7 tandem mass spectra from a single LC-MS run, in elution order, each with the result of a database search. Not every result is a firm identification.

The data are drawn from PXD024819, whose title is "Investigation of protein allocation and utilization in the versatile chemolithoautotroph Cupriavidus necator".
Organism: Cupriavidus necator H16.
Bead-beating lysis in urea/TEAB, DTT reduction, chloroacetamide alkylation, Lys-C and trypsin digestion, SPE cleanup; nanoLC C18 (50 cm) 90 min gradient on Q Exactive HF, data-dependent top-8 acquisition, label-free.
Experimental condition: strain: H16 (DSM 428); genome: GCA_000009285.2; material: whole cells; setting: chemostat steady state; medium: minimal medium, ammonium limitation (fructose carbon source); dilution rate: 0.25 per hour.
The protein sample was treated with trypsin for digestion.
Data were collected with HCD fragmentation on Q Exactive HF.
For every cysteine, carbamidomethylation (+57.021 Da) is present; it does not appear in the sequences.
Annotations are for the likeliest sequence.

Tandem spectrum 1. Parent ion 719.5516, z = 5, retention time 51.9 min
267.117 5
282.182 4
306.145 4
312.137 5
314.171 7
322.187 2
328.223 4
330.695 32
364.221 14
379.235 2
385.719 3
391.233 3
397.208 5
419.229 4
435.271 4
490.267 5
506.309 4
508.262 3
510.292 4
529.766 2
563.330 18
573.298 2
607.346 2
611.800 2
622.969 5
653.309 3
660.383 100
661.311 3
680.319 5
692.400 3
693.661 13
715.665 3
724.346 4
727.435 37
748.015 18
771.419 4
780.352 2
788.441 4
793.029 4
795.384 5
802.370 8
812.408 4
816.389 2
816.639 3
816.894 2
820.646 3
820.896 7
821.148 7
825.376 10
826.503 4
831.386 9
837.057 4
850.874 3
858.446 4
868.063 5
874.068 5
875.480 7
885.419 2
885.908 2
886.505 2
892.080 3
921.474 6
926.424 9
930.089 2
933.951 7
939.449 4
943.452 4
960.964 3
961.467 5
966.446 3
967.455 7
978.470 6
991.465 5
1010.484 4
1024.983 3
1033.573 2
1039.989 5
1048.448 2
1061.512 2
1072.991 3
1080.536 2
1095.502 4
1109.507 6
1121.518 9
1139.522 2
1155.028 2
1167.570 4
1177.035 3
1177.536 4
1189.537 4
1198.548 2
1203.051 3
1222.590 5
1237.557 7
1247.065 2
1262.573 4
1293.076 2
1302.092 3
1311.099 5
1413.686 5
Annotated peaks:
mz,ion
282.18,PLA internal
314.17,b3
322.19,y2
330.70,y6^2+
379.24,PPLA internal
435.27,y3
490.27,b5-H2O
506.31,y4
508.26,DHRV internal
510.29,PLALD internal
563.33,y5
607.35,PPLALD internal
660.38,y6
692.40,b7
771.42,y7-NH3
788.44,y7
825.38,y20^3+
858.45,y8-NH3
875.48,y8
930.09,y24^3+
960.96,y16^2+
961.47,y16^2+ isotope
991.47,y26^3+
1061.51,y28^3+
1237.56,y20^2+
1413.69,y12
Interpretation: AIEPPLALDGAADHWDHRVDPDYYSQPGALFR isolated at M+1
How sure: 90%
Lower-ranked matches: none

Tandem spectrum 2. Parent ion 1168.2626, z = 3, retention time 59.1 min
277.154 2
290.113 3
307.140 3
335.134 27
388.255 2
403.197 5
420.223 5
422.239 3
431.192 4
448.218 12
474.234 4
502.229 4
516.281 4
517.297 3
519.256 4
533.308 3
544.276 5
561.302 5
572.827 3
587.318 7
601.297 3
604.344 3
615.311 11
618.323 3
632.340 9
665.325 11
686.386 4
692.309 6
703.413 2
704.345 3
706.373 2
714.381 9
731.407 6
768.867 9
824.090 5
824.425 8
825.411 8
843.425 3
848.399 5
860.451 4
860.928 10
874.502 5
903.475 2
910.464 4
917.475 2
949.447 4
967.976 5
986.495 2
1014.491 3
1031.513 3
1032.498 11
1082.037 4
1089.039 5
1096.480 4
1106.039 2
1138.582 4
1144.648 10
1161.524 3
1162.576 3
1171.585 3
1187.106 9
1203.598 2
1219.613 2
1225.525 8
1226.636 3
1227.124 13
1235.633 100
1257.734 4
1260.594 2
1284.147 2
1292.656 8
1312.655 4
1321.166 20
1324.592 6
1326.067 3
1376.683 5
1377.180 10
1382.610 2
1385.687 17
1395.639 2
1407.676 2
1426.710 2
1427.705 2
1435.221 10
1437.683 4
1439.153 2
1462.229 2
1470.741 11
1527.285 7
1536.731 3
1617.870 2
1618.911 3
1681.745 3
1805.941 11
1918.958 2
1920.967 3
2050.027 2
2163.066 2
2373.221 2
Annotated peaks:
mz,ion
277.15,YI internal
307.14,a3
335.13,b3
388.26,y3
420.22,a4
422.24,NPPL internal
431.19,b4-NH3
448.22,b4
474.23,SCII internal
517.30,y4
533.31,a5
544.28,b5-NH3
561.30,b5
572.83,y10^2+
604.34,a6
615.31,b6-NH3
632.34,b6
665.33,PPLNQD internal
703.41,a7
714.38,b7-NH3
731.41,b7
843.43,b8-NH3
860.45,b8
874.50,y7
903.48,y16^2+
917.48,b9
1014.49,b10-NH3
1031.51,b10
1082.04,y19^2+
1138.58,y20^2+
1144.65,y10
1187.11,y21^2+
1226.64,y22-H2O^2+
1227.12,y22-NH3^2+
1235.63,y22^2+
1257.73,y11
1284.15,y23-NH3^2+
1292.66,y23^2+
1312.66,y24-NH3^2+
1321.17,y24^2+
1376.68,y25-H2O^2+
1377.18,y25-NH3^2+
1385.69,y25^2+
1426.71,y26-NH3^2+
1435.22,y26^2+
1462.23,y27-NH3^2+
1470.74,y27^2+
1527.29,y28^2+
1617.87,y14
1805.94,y16
1920.97,y17
2163.07,y19
2373.22,y21
Interpretation: GNYILAVEGNPPLNQDGMSCIIGGRPFIEQLK isolated at M+2
How sure: 98%
Lower-ranked matches: none

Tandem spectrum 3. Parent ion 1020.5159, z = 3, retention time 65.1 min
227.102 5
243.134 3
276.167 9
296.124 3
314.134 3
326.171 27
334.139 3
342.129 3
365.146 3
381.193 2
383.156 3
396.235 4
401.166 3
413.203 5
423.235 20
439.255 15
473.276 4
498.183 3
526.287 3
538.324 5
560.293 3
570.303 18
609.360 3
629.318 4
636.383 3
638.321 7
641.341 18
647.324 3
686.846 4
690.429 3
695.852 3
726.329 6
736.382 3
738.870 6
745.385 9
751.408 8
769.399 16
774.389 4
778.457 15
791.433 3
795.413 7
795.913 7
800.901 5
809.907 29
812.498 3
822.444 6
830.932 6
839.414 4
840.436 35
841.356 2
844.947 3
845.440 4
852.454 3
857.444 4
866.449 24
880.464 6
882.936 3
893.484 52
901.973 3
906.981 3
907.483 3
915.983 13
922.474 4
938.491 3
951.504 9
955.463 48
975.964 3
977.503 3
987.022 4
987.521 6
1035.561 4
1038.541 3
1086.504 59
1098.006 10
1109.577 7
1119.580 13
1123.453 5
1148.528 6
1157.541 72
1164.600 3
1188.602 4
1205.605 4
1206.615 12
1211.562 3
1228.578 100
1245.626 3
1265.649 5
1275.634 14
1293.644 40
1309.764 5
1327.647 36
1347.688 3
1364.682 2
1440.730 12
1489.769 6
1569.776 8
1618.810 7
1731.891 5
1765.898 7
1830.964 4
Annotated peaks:
mz,ion
227.10,PE internal
243.13,EL internal
276.17,y2
296.12,PES-H2O internal
314.13,PES internal
326.17,IDP internal
342.13,DPE internal
396.24,b4
401.17,PESS internal
413.20,SPVE internal
423.24,y3
439.26,PVEL internal
538.32,PVELV internal
560.29,b11^2+
570.30,y4
609.36,PVELVA internal
636.38,PRPTAI internal
638.32,b13-H2O^2+
641.34,y5
647.32,b13^2+
686.85,b14-H2O^2+
695.85,b14^2+
736.38,b15-H2O^2+
745.39,b15^2+
769.40,y6
778.46,b8
800.90,b16-H2O^2+
809.91,b16^2+
840.44,y7
857.44,b17-H2O^2+
866.45,b17^2+
893.48,b9
906.98,b18-H2O^2+
907.48,b18-H2O^2+ isotope
915.98,b18^2+
951.50,b19^2+
955.46,y8
987.02,b20^2+
987.52,b20^2+ isotope
1086.50,y9
1119.58,b11
1157.54,y10
1188.60,b12-H2O
1206.62,b12
1211.56,y11-NH3
1228.58,y11
1265.65,a13
1275.63,b13-H2O
1293.64,b13
1327.65,y12
1440.73,y13
1489.77,b15
1569.78,y14
1618.81,b16
1731.89,b17
1765.90,y16
1830.96,b18
Interpretation: AAPRPTAIDPESSPVELVAAMDAQAFFTR isolated at M+1
How sure: 99%
Lower-ranked matches: none

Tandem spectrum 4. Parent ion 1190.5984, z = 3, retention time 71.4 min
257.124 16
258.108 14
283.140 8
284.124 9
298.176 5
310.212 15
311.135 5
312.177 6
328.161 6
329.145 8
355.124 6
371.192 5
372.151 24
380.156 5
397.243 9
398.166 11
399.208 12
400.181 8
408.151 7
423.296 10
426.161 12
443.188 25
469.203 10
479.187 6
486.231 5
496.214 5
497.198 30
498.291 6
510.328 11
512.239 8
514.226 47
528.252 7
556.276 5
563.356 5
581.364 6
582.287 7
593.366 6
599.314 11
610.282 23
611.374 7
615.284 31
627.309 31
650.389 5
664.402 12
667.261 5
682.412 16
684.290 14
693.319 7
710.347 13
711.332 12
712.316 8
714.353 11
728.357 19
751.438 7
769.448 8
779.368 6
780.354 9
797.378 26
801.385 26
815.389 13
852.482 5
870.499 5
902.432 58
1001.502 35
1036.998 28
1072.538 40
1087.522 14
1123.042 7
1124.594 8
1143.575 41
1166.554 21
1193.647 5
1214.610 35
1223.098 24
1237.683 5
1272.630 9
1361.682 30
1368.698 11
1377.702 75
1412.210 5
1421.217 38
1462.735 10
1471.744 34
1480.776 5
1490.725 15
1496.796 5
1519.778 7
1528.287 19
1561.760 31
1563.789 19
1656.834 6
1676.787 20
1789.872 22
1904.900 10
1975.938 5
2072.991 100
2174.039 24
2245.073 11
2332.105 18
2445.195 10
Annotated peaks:
mz,ion
257.12,b3
258.11,AAD internal
284.12,PAD internal
298.18,SPL internal
310.21,PLV internal
312.18,y2
329.15,AADA internal
355.12,b4-NH3
371.19,DAAL internal
372.15,b4
397.24,SPLV internal
399.21,y3
423.30,PLVL internal
426.16,b5-NH3
443.19,b5
486.23,a6
496.21,b6-H2O
497.20,b6-NH3
510.33,PLVLS internal
512.24,PADLD internal
514.23,b6
528.25,y4
581.36,PLVLSA internal
599.31,a7
610.28,b7-NH3
615.28,y5
627.31,b7
710.35,b8-H2O
711.33,b8-NH3
714.35,y6
728.36,b8
797.38,b9-H2O
801.39,y7
815.39,b9
902.43,y8
1001.50,y9
1037.00,y20^2+
1072.54,y10
1087.52,y21^2+
1123.04,y22^2+
1124.59,b12
1143.58,y11
1166.55,y23^2+
1214.61,y12
1223.10,y24^2+
1237.68,b13
1272.63,y25^2+
1361.68,y13
1368.70,y27-H2O^2+
1377.70,y27^2+
1412.21,y28-H2O^2+
1421.22,y28^2+
1462.74,y29-H2O^2+
1471.74,y29^2+
1490.73,y14
1496.80,b16
1519.78,y30-NH3^2+
1528.29,y30^2+
1561.76,y15
1563.79,y31^2+
1656.83,y33^2+
1676.79,y16
1789.87,y17
1904.90,y18
1975.94,y19
2072.99,y20
2174.04,y21
2245.07,y22
2332.11,y23
2445.20,y24
Interpretation: NAADAALTSPLVLSATPADLDAEFAAAVTSVSESHR isolated at M+1
How sure: 99%
Lower-ranked matches: none

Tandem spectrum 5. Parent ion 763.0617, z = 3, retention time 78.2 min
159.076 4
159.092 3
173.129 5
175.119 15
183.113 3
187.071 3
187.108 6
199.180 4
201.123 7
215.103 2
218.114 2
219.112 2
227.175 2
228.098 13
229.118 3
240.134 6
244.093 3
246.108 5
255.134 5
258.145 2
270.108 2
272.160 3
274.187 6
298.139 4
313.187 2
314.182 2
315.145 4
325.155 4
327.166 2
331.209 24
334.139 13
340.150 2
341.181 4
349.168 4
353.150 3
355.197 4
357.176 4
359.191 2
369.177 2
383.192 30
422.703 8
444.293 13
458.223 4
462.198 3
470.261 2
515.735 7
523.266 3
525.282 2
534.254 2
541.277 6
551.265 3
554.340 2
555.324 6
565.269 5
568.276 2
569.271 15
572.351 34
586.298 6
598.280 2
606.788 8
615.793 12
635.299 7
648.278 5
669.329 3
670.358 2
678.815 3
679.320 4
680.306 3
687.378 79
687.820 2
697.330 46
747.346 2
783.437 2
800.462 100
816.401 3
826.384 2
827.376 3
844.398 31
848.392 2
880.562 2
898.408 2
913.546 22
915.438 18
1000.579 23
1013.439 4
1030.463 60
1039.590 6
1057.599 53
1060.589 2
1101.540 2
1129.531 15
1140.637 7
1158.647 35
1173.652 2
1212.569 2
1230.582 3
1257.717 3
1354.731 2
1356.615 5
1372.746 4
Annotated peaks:
mz,ion
159.08,TG internal
159.09,Imm-W
173.13,VT-CO internal
175.12,y1
183.11,VT-H2O internal
187.07,AD internal
187.11,DV-CO internal
199.18,LI-CO internal
201.12,VT internal
215.10,DV internal
219.11,FA internal
227.18,LI internal
228.10,TGS-H2O internal
229.12,ID internal
240.13,VTG-H2O internal
244.09,DQ internal
246.11,TGS internal
255.13,b2
258.15,VTG internal
274.19,y2
314.18,y3-NH3
315.15,QW internal
331.21,y3
334.14,FAD internal
355.20,a3
357.18,IDQ internal
359.19,TGSL internal
383.19,b3
444.29,y4
462.20,QFAD internal
470.26,LIDQ internal
541.28,a4
551.27,b4-H2O
555.32,y5-NH3
569.27,b4
572.35,y5
670.36,y6-NH3
679.32,b5-H2O
680.31,b5-NH3
687.38,y6
697.33,b5
783.44,y7-NH3
800.46,y7
816.40,a6
826.38,b6-H2O
827.38,b6-NH3
844.40,b6
898.41,b7-NH3
913.55,y8
915.44,b7
1000.58,y9
1013.44,b8-NH3
1030.46,b8
1039.59,y10-H2O
1057.60,y10
1101.54,a9
1129.53,b9
1140.64,y11-H2O
1158.65,y11
1212.57,b10-H2O
1230.58,b10
1257.72,y12
1354.73,y13-H2O
1356.62,b12-H2O
1372.75,y13
Interpretation: (+26)-LDQWQFADVTGSLIDQLGVR
How sure: 30%
Lower-ranked matches: none

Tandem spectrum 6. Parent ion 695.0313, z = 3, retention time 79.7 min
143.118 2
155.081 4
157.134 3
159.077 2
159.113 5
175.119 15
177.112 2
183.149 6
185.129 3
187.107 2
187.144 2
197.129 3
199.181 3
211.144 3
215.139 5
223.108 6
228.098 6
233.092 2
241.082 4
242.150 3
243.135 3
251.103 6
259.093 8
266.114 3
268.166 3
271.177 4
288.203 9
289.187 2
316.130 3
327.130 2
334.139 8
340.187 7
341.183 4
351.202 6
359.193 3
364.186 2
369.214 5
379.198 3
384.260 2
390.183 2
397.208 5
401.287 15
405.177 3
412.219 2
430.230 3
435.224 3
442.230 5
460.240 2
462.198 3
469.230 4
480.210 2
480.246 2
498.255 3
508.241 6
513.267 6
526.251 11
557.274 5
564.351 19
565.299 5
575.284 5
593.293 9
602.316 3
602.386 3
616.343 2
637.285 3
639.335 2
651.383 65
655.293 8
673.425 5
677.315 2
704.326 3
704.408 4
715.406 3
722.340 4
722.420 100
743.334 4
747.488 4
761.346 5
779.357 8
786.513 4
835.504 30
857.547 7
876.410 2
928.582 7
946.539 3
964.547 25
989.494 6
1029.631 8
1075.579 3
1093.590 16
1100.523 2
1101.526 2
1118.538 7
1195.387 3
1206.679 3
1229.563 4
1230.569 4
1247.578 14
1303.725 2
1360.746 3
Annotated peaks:
mz,ion
155.08,GP internal
157.13,IA-CO internal
159.08,AS internal
175.12,y1
183.15,PL-CO internal
185.13,IA internal
211.14,PL internal
215.14,IE-CO internal
223.11,a2
233.09,b2-H2O
241.08,EE-H2O internal
242.15,AGI internal
243.14,IE internal
251.10,b2
259.09,EE internal
268.17,GPL internal
271.18,y2-NH3
288.20,y2
334.14,b3-H2O
340.19,PLE internal
364.19,SYI internal
384.26,y3-NH3
397.21,IEGP internal
401.29,y3
405.18,b4-H2O
435.22,IASY internal
462.20,b5-H2O
469.23,PLEE internal
480.21,b5
564.35,y4
565.30,a6
575.28,b6-H2O
593.29,b6
651.38,y5
704.33,b7-H2O
704.41,y6-H2O
722.34,b7
722.42,y6
761.35,b8-H2O
779.36,b8
835.50,y7
876.41,b9
946.54,y8-H2O
964.55,y8
989.49,b10
1075.58,y9-H2O
1093.59,y9
1100.52,b11-H2O
1101.53,b11-H2O isotope
1118.54,b11
1206.68,y10
1229.56,b12-H2O
1230.57,b12-H2O isotope
1247.58,b12
1303.73,y11
1360.75,y12
Interpretation: YSTAGIEGPLEEIASYILR isolated at M+1
How sure: 99%
Lower-ranked matches: none

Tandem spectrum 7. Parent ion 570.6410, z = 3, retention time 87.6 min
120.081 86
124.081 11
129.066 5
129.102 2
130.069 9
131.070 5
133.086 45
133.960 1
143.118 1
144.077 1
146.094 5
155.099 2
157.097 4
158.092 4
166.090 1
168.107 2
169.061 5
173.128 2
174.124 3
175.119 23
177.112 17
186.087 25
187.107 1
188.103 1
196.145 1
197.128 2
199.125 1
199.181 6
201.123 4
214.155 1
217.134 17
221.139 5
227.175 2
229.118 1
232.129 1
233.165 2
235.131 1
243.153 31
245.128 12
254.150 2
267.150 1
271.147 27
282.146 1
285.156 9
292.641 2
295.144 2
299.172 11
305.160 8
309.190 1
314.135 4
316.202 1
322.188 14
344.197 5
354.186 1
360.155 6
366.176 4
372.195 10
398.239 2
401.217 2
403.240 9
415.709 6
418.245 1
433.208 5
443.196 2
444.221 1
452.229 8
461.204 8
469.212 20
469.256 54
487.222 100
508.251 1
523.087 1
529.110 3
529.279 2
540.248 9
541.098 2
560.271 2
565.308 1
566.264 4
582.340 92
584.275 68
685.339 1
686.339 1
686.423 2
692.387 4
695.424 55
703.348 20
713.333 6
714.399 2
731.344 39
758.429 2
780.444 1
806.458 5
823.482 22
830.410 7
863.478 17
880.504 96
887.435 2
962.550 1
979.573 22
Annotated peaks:
mz,ion
120.08,Imm-F
129.10,VG-CO internal
157.10,VG internal
158.09,y1-NH3
175.12,y1
186.09,GQ internal
199.18,LI-CO internal
217.13,PF-CO internal
227.18,LI internal
235.13,y3^2+
243.15,a2
245.13,PF internal
267.15,FF-CO internal
271.15,b2
285.16,VGQ internal
295.14,FF internal
299.17,GQL internal
305.16,y2-NH3
314.14,TDP internal
322.19,y2
344.20,a3
354.19,b3-H2O
360.16,DPF internal
372.20,b3
398.24,VGQL internal
401.22,PFVG internal
452.23,y3-NH3
461.20,TDPF internal
469.21,b4-H2O
469.26,y3
487.22,b4
529.28,PFVGQ internal
565.31,y4-NH3
566.26,b5-H2O
582.34,y4
584.28,b5
695.42,y5
703.35,a6
713.33,b6-H2O
731.34,b6
806.46,y6-NH3
823.48,y6
830.41,b7
863.48,y7-NH3
880.50,y7
887.44,b8
962.55,y8-NH3
979.57,y8
Interpretation: (+26)-IMTDPFVGQLIFFR
How sure: 90%
Lower-ranked matches: none